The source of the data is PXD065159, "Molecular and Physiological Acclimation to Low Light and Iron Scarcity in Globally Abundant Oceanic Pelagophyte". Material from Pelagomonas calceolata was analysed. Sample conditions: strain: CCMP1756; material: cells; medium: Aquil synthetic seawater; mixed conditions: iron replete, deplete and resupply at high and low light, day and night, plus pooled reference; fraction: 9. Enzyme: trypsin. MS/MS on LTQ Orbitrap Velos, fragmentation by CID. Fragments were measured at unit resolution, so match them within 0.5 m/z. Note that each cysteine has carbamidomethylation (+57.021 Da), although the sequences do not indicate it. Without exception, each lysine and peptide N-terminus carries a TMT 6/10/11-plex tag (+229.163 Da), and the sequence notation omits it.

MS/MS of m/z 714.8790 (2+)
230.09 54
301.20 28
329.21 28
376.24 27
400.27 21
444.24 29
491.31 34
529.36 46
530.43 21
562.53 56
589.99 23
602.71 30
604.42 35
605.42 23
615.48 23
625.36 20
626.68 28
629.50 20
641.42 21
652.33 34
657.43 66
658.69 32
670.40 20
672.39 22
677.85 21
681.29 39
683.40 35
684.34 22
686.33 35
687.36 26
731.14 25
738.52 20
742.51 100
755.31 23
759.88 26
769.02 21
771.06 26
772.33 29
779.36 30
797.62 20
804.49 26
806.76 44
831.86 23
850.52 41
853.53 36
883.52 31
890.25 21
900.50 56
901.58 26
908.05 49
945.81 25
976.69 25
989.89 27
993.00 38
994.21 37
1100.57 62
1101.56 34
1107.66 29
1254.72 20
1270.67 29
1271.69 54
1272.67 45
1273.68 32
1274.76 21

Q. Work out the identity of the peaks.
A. 625.36 y5+, 772.33 y6+, 900.50 y7+, 1100.57 y9+, 329.21 b1+, 400.27 b2+, 529.36 b3+, 657.43 b4+, 804.49 b5+, 976.69 b7+, 1107.66 b8+, 1254.72 b9+, 755.31 y6-NH3+, 301.20 a1+, 629.50 a4+, 530.43 b3+ 13C, 901.58 y7+ 13C, 1101.56 y9+ 13C

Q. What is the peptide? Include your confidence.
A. VAEQFTAMFR
Probability correct: 99%